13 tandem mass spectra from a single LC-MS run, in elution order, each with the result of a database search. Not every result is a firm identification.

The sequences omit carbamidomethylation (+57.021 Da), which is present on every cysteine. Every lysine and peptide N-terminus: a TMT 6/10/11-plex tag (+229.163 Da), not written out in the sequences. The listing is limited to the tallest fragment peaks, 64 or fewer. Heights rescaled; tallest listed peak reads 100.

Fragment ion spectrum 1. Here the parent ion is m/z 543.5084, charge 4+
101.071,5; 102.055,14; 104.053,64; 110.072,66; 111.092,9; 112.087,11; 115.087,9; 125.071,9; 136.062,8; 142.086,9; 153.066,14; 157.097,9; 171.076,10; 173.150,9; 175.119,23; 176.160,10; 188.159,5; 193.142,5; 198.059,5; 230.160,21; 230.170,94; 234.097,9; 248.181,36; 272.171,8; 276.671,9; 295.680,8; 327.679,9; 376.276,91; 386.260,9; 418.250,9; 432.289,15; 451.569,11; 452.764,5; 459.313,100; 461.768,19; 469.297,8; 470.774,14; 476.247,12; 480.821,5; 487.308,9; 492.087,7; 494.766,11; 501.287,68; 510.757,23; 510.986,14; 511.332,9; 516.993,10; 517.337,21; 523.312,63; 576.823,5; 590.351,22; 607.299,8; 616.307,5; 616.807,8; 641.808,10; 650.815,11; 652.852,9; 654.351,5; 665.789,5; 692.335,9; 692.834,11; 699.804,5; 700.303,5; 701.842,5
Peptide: TST[+79.9663]PVRS[+79.9663]PGGSTMM[+15.9949]K, probable, 90%
Chemical formula: C78[13C]8H151N21[15N]2O33P2S2
Precursor error: +3.4 ppm
Cleavages seen: 5 of 14
From protein: Paralemmin-1 (Palm, Q9Z0P4)
Protein positions: 151-165
Fragment assignments: {"376.276": "y1", "523.312": "y2", "654.351": "y3", "327.679": "y3 2+", "418.250": "b2", "476.247": "b6 2+", "459.313": "y2-CH4SO", "590.351": "y3-CH4SO", "295.680": "y3-CH4SO 2+", "501.287": "b3-H3PO4", "510.757": "b7-H3PO4 2+", "616.307": "b10-H3PO4 2+", "699.804": "b11-H2O 2+", "700.303": "b11-NH3 2+", "104.053": "immonium M", "112.087": "immonium R-NH3", "230.170": "whole tag", "616.807": "b10-H3PO4 2+ isotope"}

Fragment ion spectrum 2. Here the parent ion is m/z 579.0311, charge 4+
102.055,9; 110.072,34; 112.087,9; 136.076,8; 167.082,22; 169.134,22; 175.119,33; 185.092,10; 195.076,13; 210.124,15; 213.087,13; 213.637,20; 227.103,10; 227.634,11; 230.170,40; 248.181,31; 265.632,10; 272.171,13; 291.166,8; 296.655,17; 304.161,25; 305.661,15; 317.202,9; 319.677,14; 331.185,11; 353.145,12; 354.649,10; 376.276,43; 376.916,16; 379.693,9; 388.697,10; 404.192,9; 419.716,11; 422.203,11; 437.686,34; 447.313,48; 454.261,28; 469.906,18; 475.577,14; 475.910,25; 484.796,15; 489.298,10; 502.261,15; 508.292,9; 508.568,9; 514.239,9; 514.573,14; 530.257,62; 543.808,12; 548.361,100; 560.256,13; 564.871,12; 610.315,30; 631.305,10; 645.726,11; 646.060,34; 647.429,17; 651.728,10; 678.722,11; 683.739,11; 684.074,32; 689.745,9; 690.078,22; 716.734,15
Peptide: SHSS[+79.9663]PSLNPDAS[+79.9663]PVTAK, possible, 40%; or SHSS[+79.9663]PS[+79.9663]LNPDASPVTAK, unlikely, 35%; or SHS[+79.9663]SPSLNPDAS[+79.9663]PVTAK, unlikely, 10%; or SHS[+79.9663]SPS[+79.9663]LNPDASPVTAK, unlikely, 10%
From protein: PH and SEC7 domain-containing protein 3 (Psd3, Q2PFD7)
Protein positions: 998-1014
Fragment assignments (best match): {"376.276": "y1", "447.313": "y2", "548.361": "y3", "647.429": "y4", "317.202": "b1", "454.261": "b2", "227.634": "b2 2+", "354.649": "b4 2+", "560.256": "b8 2+", "610.315": "b4-H3PO4", "305.661": "b4-H3PO4 2+", "437.686": "b6-H2O 2+", "110.072": "immonium H", "230.170": "whole tag"}

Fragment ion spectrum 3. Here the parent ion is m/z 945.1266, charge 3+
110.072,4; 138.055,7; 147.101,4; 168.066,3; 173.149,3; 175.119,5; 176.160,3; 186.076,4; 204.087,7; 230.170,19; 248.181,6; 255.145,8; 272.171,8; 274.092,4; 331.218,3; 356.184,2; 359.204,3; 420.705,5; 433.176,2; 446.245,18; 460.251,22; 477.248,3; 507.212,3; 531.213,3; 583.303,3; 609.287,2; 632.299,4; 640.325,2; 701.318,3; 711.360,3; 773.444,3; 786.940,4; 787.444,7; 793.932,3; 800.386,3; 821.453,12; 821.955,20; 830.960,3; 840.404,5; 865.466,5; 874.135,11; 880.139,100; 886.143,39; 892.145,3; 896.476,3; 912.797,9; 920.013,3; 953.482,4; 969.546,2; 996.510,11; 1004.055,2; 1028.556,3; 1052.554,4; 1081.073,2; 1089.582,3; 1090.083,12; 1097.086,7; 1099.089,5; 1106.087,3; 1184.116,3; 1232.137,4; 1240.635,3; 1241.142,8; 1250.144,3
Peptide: TDHGAEIVYKS[+79.9663]PVVS[+79.9663]GDTSPR, confident, 99%
Chemical formula: C111[13C]8H193N29[15N]2O44P2
Precursor error: +2.7 ppm
Cleavages seen: 14 of 20
From protein: Microtubule-associated protein tau (Mapt, P10637)
Protein positions: 678-698
Fragment assignments: {"175.119": "y1", "272.171": "y2", "359.204": "y3", "460.251": "y4", "632.299": "y6", "331.218": "b1", "446.245": "b2", "583.303": "b3", "640.325": "b4", "711.360": "b5", "356.184": "b5 2+", "840.404": "b6", "420.705": "b6 2+", "953.482": "b7", "477.248": "b7 2+", "1052.554": "b8", "786.940": "b10 2+", "255.145": "y2-NH3", "701.318": "y7-H3PO4", "800.386": "y8-H3PO4", "996.510": "y10-H3PO4", "821.453": "b11-H3PO4 2+", "110.072": "immonium H", "230.170": "whole tag", "821.955": "b11-H3PO4 2+ isotope"}

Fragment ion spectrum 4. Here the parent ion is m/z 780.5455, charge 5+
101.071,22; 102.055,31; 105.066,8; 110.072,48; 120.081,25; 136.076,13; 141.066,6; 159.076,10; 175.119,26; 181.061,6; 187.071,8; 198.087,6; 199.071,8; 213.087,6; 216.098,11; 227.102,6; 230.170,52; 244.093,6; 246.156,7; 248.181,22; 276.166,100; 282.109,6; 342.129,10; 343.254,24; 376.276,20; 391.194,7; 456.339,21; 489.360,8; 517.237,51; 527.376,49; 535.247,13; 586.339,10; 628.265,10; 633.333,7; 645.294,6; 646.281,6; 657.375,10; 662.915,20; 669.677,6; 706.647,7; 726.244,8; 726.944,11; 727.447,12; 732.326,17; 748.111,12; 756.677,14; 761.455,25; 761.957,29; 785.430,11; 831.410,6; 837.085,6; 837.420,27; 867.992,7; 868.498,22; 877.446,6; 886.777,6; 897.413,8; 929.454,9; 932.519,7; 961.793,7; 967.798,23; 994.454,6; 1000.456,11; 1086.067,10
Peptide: LLAPEDVKQS[+79.9663]PDEFCHSDFEDASQGS[+79.9663]DTR, possible, 50%; or LLAPEDVKQS[+79.9663]PDEFCHSDFEDAS[+79.9663]QGSDTR, unlikely, 30%; or LLAPEDVKQSPDEFCHS[+79.9663]DFEDASQGS[+79.9663]DTR, unlikely, 5%
From protein: BTB/POZ domain-containing protein KCTD16 (Kctd16, Q5DTY9)
Protein positions: 121-149
Fragment assignments (best match): {"175.119": "y1", "276.166": "y2", "391.194": "y3", "343.254": "b1", "456.339": "b2", "527.376": "b3", "868.498": "b6", "662.915": "b8 2+", "726.944": "b9 2+", "831.410": "b17 3+", "517.237": "y5-H3PO4", "645.294": "y6-H3PO4", "726.244": "y6-NH3", "732.326": "y7-H3PO4", "761.455": "b10-H3PO4 2+", "141.066": "AS-H2O internal", "159.076": "AS internal", "187.071": "DA internal", "198.087": "SQ-H2O internal", "213.087": "PD internal", "216.098": "SQ internal", "227.102": "PE internal", "342.129": "PED internal", "101.071": "immonium Q", "102.055": "immonium E", "110.072": "immonium H", "120.081": "immonium F", "230.170": "whole tag", "727.447": "b9 2+ isotope", "761.957": "b10-H3PO4 2+ isotope"}

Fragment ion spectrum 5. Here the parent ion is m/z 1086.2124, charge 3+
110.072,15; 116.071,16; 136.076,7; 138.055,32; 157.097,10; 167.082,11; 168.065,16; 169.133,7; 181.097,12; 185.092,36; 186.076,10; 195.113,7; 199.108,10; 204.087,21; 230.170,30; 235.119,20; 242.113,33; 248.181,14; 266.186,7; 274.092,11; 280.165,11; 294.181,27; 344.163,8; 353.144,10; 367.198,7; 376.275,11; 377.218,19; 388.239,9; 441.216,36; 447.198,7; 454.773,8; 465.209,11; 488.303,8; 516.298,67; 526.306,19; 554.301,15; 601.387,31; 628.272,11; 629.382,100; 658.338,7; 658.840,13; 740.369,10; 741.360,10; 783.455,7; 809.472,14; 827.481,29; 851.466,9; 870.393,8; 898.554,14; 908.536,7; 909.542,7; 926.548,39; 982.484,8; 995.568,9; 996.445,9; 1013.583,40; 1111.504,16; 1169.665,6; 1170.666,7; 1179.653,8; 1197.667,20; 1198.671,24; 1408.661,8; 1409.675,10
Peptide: GTQLPTVSPSPPVM[+15.9949]IPTVPHTEYIEGS[+79.9663]P, likely, 80%; or GTQLPTVSPSPPVM[+15.9949]IPTVPHT[+79.9663]EYIEGSP, unlikely, 5%; or other, unlikely, 15%
From protein: Microtubule-associated protein 6 (Map6, Q7TSJ2)
Protein positions: 879-906
Fragment assignments (best match): {"116.071": "y1", "388.239": "b2", "516.298": "b3", "629.382": "b4", "827.481": "b6", "926.548": "b7", "1013.583": "b8", "1197.667": "b10", "185.092": "y2-H3PO4", "242.113": "y3-H3PO4", "1111.504": "y10-H3PO4", "809.472": "b6-H2O", "908.536": "b7-H2O", "995.568": "b8-H2O", "1179.653": "b10-H2O", "488.303": "a3", "601.387": "a4", "898.554": "a7", "1169.665": "a10", "181.097": "PT-H2O internal", "195.113": "PP internal", "199.108": "PT internal", "235.119": "PH internal", "294.181": "PPV internal", "344.163": "PVM[+15.9949] internal", "441.216": "PPVM[+15.9949] internal", "465.209": "PHTE internal", "554.301": "PPVM[+15.9949]I internal", "628.272": "PHTEY internal", "741.360": "PHTEYI internal", "110.072": "immonium H", "136.076": "immonium Y", "230.170": "whole tag", "909.542": "b7-H2O isotope", "1170.666": "a10 isotope", "1198.671": "b10 isotope"}

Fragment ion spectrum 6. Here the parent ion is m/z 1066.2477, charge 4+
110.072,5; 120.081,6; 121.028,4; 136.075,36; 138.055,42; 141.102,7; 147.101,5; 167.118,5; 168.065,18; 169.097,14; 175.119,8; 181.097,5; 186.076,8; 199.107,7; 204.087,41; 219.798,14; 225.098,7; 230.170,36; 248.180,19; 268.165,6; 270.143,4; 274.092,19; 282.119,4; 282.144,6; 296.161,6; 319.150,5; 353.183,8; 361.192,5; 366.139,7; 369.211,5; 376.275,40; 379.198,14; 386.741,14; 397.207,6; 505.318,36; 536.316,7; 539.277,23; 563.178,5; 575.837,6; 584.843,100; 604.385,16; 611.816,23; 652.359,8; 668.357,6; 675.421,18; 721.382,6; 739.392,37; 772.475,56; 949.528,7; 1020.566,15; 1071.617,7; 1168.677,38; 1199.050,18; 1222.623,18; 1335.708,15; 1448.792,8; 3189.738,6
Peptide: GHDLSPLASDILTNTS[+79.9663]GS[+79.9663]MDEGDDYLPPTTPAVEK, unlikely, 20%; or GHDLSPLASDILT[+79.9663]NTS[+79.9663]GSMDEGDDYLPPTTPAVEK, unlikely, 10%; or GHDLSPLASDILT[+79.9663]NTSGS[+79.9663]MDEGDDYLPPTTPAVEK, unlikely, 10%; or GHDLSPLASDILTNT[+79.9663]SGS[+79.9663]MDEGDDYLPPTTPAVEK, unlikely, 10%; or other, possible, 50%
Fragment assignments (best match): {"376.275": "y1", "505.318": "y2", "604.385": "y3", "675.421": "y4", "772.475": "y5", "386.741": "y5 2+", "1071.617": "y8", "536.316": "y8 2+", "1168.677": "y9", "584.843": "y9 2+", "539.277": "b3", "270.143": "b3 2+", "652.359": "b4", "739.392": "b5", "949.528": "b7", "1020.566": "b8", "1222.623": "b10", "611.816": "b10 2+", "1335.708": "b11", "668.357": "b11 2+", "1448.792": "b12", "575.837": "y9-H2O 2+", "721.382": "b5-H2O", "361.192": "b5-H2O 2+", "141.102": "PA-CO internal", "169.097": "PA internal", "181.097": "PT-H2O internal", "199.107": "PT internal", "268.165": "PAV internal", "296.161": "PPT internal", "369.211": "SPLA internal", "397.207": "PPTT internal", "110.072": "immonium H", "136.075": "immonium Y", "230.170": "whole tag"}

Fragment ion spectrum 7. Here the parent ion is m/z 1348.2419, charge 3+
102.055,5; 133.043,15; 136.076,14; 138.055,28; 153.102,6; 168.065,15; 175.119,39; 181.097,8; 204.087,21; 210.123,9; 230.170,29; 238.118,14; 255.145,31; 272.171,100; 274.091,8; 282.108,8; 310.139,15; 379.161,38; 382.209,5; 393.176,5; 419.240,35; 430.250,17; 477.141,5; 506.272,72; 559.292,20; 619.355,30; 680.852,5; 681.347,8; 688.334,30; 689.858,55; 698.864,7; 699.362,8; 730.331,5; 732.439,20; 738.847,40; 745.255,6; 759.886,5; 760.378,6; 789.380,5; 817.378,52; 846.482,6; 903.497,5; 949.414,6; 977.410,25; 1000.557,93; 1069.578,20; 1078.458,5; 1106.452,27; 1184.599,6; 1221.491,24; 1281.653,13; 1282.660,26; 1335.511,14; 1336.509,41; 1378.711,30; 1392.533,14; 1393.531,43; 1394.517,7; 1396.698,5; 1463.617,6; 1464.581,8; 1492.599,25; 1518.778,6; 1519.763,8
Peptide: AEEEECENDGVGGS[+79.9663]LLCSYGTPPDS[+79.9663]PGNLLSFPR, unlikely, 35%; or AEEEECENDGVGGSLLCS[+79.9663]YGTPPDS[+79.9663]PGNLLSFPR, unlikely, 30%; or AEEEECENDGVGGSLLCSYGT[+79.9663]PPDS[+79.9663]PGNLLSFPR, unlikely, 25%; or AEEEECENDGVGGSLLCSY[+79.9663]GTPPDS[+79.9663]PGNLLSFPR, unlikely, 5%
From protein: Phosphatidylinositol 5-phosphate 4-kinase type-2 beta (Pip4k2b, Q80XI4)
Protein positions: 302-335
Fragment assignments (best match): {"175.119": "y1", "272.171": "y2", "419.240": "y3", "210.123": "y3 2+", "506.272": "y4", "619.355": "y5", "732.439": "y6", "846.482": "y7", "903.497": "y8", "1000.557": "y9", "738.847": "y13 2+", "430.250": "b2", "559.292": "b3", "688.334": "b4", "817.378": "b5", "977.410": "b6", "1106.452": "b7", "1335.511": "b9", "1392.533": "b10", "255.145": "y2-NH3", "1069.578": "y10-H3PO4", "1184.599": "y11-H3PO4", "1281.653": "y12-H3PO4", "1378.711": "y13-H3PO4", "689.858": "y13-H3PO4 2+", "730.331": "y13-NH3 2+", "789.380": "a5", "949.414": "a6", "1078.458": "a7", "310.139": "PPD internal", "382.209": "PGNL internal", "477.141": "PPDS[+79.9663] internal", "102.055": "immonium E", "133.043": "immonium C(cam)", "136.076": "immonium Y", "230.170": "whole tag"}

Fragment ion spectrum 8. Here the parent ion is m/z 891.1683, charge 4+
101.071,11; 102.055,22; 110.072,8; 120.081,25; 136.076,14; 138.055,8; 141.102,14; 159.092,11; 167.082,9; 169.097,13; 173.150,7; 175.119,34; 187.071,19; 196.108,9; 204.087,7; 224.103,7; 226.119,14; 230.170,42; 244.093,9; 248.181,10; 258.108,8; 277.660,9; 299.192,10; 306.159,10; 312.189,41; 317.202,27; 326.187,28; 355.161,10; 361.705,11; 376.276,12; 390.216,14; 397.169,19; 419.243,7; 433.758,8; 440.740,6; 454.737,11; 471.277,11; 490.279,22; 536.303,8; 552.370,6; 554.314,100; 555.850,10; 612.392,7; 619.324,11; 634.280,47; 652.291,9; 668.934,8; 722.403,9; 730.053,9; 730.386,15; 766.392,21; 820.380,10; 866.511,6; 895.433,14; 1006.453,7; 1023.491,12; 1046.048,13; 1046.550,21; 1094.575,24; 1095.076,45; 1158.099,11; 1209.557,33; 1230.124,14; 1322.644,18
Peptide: S[+79.9663]PGTPAGEGSGS[+79.9663]PPKWQIGEQEFEALMR, possible, 55%; or SPGT[+79.9663]PAGEGSGS[+79.9663]PPKWQIGEQEFEALMR, unlikely, 25%; or S[+79.9663]PGTPAGEGS[+79.9663]GSPPKWQIGEQEFEALMR, unlikely, 10%; or SPGT[+79.9663]PAGEGS[+79.9663]GSPPKWQIGEQEFEALMR, unlikely, 5%
From protein: Alpha-adducin (Add1, Q9QYC0)
Protein positions: 355-382
Fragment assignments (best match): {"175.119": "y1", "306.159": "y2", "419.243": "y3", "490.279": "y4", "619.324": "y5", "766.392": "y6", "895.433": "y7", "1023.491": "y8", "1209.557": "y10", "1322.644": "y11", "1046.048": "y15 2+", "1094.575": "y16 2+", "730.053": "y16 3+", "397.169": "b1", "652.291": "b4", "820.380": "b6", "1006.453": "b8", "554.314": "b4-H3PO4", "634.280": "b4-H2O", "722.403": "b6-H3PO4", "141.102": "PA-CO internal", "169.097": "PA internal", "187.071": "GE internal", "226.119": "PAG internal", "244.093": "GEG internal", "258.108": "EQ internal", "355.161": "PAGE internal", "552.370": "PPK internal", "866.511": "PPKWQ internal", "101.071": "immonium Q", "102.055": "immonium E", "120.081": "immonium F", "159.092": "immonium W", "230.170": "whole tag", "730.386": "y16 3+ isotope", "1046.550": "y15 2+ isotope", "1095.076": "y16 2+ isotope"}

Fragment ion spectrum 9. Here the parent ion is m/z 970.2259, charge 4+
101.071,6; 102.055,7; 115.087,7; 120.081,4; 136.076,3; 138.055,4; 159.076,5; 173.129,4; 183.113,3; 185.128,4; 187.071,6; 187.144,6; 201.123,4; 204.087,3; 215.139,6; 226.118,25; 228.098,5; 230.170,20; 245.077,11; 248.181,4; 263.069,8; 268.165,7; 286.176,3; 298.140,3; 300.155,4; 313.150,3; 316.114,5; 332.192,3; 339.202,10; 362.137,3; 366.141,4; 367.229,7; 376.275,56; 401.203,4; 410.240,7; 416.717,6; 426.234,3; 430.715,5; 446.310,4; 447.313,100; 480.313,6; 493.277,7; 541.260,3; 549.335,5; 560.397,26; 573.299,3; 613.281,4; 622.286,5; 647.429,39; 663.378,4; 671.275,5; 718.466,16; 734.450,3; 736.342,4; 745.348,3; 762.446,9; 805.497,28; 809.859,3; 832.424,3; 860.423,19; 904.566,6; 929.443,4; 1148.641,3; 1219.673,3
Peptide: HLS[+79.9663]NVSS[+79.9663]TGSIDM[+15.9949]VDSPQLATLADEVSASLAK, unlikely, 25%; or HLS[+79.9663]NVS[+79.9663]STGSIDM[+15.9949]VDSPQLATLADEVSASLAK, unlikely, 20%; or HLS[+79.9663]NVSSTGS[+79.9663]IDM[+15.9949]VDSPQLATLADEVSASLAK, unlikely, 20%; or HLS[+79.9663]NVSST[+79.9663]GSIDM[+15.9949]VDSPQLATLADEVSASLAK, unlikely, 10%; or other, unlikely, 25%
Fragment assignments (best match): {"376.275": "y1", "447.313": "y2", "560.397": "y3", "647.429": "y4", "718.466": "y5", "805.497": "y6", "904.566": "y7", "1148.641": "y9", "1219.673": "y10", "367.229": "b1", "480.313": "b2", "860.423": "b5", "430.715": "b5 2+", "549.335": "b3-H3PO4", "663.378": "b4-H3PO4", "332.192": "b4-H3PO4 2+", "762.446": "b5-H3PO4", "929.443": "b6-H2O", "671.275": "b10-H2O 2+", "745.348": "b12-H3PO4 2+", "832.424": "a5", "159.076": "TG internal", "173.129": "SI-CO internal", "183.113": "SI-H2O internal", "185.128": "LA internal", "187.071": "AD internal", "187.144": "TL-CO internal", "201.123": "SI internal", "215.139": "TL internal", "226.118": "PQ internal", "245.077": "DE internal", "263.069": "DM[+15.9949] internal", "268.165": "LAT-H2O internal", "286.176": "LAT internal", "300.155": "LAD internal", "313.150": "SPQ internal", "316.114": "ADE internal", "339.202": "PQL internal", "362.137": "DM[+15.9949]V internal", "401.203": "TLAD internal", "410.240": "PQLA internal", "426.234": "SPQL internal", "101.071": "immonium Q", "102.055": "immonium E", "230.170": "whole tag"}

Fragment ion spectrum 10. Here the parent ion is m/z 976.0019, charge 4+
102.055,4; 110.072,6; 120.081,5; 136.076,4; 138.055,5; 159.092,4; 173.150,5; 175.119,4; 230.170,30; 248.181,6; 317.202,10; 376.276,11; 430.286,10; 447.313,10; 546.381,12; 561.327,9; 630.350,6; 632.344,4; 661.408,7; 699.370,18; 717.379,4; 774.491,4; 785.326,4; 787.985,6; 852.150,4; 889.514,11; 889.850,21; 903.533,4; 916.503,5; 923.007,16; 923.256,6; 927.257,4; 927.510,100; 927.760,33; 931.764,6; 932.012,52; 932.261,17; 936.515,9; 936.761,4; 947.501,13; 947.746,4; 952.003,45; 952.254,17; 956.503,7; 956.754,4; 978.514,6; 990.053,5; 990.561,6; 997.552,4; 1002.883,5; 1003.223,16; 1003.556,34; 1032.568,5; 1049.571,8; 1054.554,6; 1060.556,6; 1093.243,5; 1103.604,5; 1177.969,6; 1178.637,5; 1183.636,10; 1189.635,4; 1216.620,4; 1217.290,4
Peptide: SLMSS[+79.9663]PEDLT[+79.9663]KDFEELKAEEIDVAK, possible, 45%; or SLMS[+79.9663]SPEDLT[+79.9663]KDFEELKAEEIDVAK, unlikely, 25%; or SLMS[+79.9663]S[+79.9663]PEDLTKDFEELKAEEIDVAK, unlikely, 15%
From protein: Microtubule-associated protein 1B (Map1b, P14873)
Protein positions: 825-849
Fragment assignments (best match): {"376.276": "y1", "447.313": "y2", "546.381": "y3", "661.408": "y4", "774.491": "y5", "903.533": "y6", "1032.568": "y7", "1103.604": "y8", "990.053": "y13 2+", "317.202": "b1", "430.286": "b2", "561.327": "b3", "630.350": "b4-H2O", "717.379": "b5-H3PO4", "102.055": "immonium E", "120.081": "immonium F", "230.170": "whole tag", "990.561": "y13 2+ isotope"}

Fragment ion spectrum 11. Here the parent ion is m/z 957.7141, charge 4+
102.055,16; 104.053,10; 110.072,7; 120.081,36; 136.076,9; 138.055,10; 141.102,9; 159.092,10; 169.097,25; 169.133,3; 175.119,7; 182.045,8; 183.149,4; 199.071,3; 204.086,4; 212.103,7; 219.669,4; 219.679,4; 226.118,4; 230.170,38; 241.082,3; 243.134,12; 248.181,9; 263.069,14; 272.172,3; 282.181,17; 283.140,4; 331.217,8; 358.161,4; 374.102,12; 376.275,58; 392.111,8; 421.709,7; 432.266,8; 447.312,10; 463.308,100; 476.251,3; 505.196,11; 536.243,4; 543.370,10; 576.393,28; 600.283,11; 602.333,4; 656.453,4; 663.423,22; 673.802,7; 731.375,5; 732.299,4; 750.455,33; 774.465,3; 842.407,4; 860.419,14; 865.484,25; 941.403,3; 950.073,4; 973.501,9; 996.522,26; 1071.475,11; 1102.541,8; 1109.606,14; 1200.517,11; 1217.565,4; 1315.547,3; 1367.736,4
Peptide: TTTS[+79.9663]EELEDM[+15.9949]LESGNPAIFASGIIMDSSISK, possible, 50%; or TTT[+79.9663]SEELEDM[+15.9949]LESGNPAIFASGIIMDSSISK, possible, 45%
From protein: Syntaxin-1A (Stx1a, O35526)
Protein positions: 159-189
Fragment assignments (best match): {"376.275": "y1", "463.308": "y2", "576.393": "y3", "663.423": "y4", "750.455": "y5", "865.484": "y6", "996.522": "y7", "1109.606": "y8", "331.217": "b1", "432.266": "b2", "1071.475": "b7", "1200.517": "b8", "1315.547": "b9", "602.333": "b4-H3PO4", "731.375": "b5-H3PO4", "860.419": "b6-H3PO4", "973.501": "b7-H3PO4", "1102.541": "b8-H3PO4", "1217.565": "b9-H3PO4", "141.102": "PA-CO internal", "169.097": "PA internal", "212.103": "NP internal", "243.134": "EL internal", "263.069": "DM[+15.9949] internal", "282.181": "PAI internal", "283.140": "NPA internal", "358.161": "LED internal", "374.102": "EDM[+15.9949]-H2O internal", "392.111": "EDM[+15.9949] internal", "505.196": "LEDM[+15.9949] internal", "102.055": "immonium E", "104.053": "immonium M", "120.081": "immonium F", "230.170": "whole tag"}

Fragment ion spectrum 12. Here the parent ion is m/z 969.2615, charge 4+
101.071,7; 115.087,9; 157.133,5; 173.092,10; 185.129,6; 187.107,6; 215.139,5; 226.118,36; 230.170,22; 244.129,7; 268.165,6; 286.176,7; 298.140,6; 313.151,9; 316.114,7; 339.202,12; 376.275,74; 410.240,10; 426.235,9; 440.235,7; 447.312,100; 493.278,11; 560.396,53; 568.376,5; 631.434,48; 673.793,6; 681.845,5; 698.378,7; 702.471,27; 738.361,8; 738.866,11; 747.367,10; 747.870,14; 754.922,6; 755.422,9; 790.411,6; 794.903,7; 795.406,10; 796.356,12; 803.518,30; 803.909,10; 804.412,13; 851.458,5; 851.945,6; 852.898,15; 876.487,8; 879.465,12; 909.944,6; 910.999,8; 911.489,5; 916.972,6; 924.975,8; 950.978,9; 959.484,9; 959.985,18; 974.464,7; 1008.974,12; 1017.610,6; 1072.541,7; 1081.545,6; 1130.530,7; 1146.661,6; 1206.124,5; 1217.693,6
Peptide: RLS[+79.9663]NVSSSGS[+79.9663]INLLESPQLATLAEDVTAALAK, unlikely, 20%; or RLS[+79.9663]NVSS[+79.9663]SGSINLLESPQLATLAEDVTAALAK, unlikely, 20%; or RLS[+79.9663]NVSSS[+79.9663]GSINLLESPQLATLAEDVTAALAK, unlikely, 20%; or RLS[+79.9663]NVS[+79.9663]SSGSINLLESPQLATLAEDVTAALAK, unlikely, 15%; or other, unlikely, 25%
Fragment assignments (best match): {"376.275": "y1", "447.312": "y2", "560.396": "y3", "631.434": "y4", "702.471": "y5", "803.518": "y6", "1017.610": "y8", "1146.661": "y9", "1217.693": "y10", "879.465": "b5", "440.235": "b5 2+", "796.356": "b12 2+", "852.898": "b13 2+", "568.376": "b3-H3PO4", "673.793": "b10-H2O 2+", "747.367": "b12-H3PO4 2+", "803.909": "b13-H3PO4 2+", "924.975": "b15-H3PO4 2+", "1008.974": "b16-NH3 2+", "157.133": "LA-CO internal", "173.092": "AT internal", "185.129": "LA internal", "187.107": "VS internal", "215.139": "TL internal", "226.118": "PQ internal", "244.129": "TAA internal", "268.165": "LAT-H2O internal", "286.176": "LAT internal", "313.151": "SPQ internal", "316.114": "AED internal", "339.202": "PQL internal", "410.240": "PQLA internal", "426.235": "SPQL internal", "101.071": "immonium Q", "230.170": "whole tag", "747.870": "b12-H3PO4 2+ isotope", "804.412": "b13-H3PO4 2+ isotope"}

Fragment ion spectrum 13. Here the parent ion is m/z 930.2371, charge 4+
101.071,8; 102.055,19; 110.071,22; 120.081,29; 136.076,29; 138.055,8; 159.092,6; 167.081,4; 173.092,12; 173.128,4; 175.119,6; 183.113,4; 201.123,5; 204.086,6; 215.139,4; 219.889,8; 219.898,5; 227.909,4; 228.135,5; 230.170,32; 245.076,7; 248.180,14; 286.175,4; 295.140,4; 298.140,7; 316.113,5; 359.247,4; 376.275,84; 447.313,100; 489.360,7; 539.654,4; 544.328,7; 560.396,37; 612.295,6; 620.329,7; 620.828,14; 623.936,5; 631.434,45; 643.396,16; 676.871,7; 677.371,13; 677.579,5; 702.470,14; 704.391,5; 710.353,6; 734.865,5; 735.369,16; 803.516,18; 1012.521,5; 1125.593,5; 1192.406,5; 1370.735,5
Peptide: LSNVS[+79.9663]SSGSINLLES[+79.9663]PQLATLAEDVTAALAK, unlikely, 25%; or LSNVSS[+79.9663]SGSINLLES[+79.9663]PQLATLAEDVTAALAK, unlikely, 20%; or LSNVSSS[+79.9663]GSINLLES[+79.9663]PQLATLAEDVTAALAK, unlikely, 15%; or LSNVSSSGS[+79.9663]INLLES[+79.9663]PQLATLAEDVTAALAK, unlikely, 15%; or other, unlikely, 25%
Fragment assignments (best match): {"376.275": "y1", "447.313": "y2", "560.396": "y3", "631.434": "y4", "702.470": "y5", "803.516": "y6", "1125.593": "y19 2+", "544.328": "b3", "643.396": "b4", "359.247": "y1-NH3", "1370.735": "b12-H3PO4", "173.092": "AT internal", "173.128": "SI-CO internal", "183.113": "SI-H2O internal", "201.123": "SI internal", "215.139": "TL internal", "228.135": "IN internal", "245.076": "ED internal", "286.175": "LAT internal", "316.113": "AED internal", "101.071": "immonium Q", "102.055": "immonium E", "230.170": "whole tag"}

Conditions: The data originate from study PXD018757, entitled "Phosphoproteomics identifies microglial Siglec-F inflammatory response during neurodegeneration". Taxon: Mus musculus. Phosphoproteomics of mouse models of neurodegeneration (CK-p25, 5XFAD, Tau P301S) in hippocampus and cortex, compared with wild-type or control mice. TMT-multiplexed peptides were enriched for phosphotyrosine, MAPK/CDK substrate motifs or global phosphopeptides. Experimental condition: method: TMT labelled, phosphopeptide enrichment, LC-MS/MS. Digested with trypsin. Acquired with HCD fragmentation.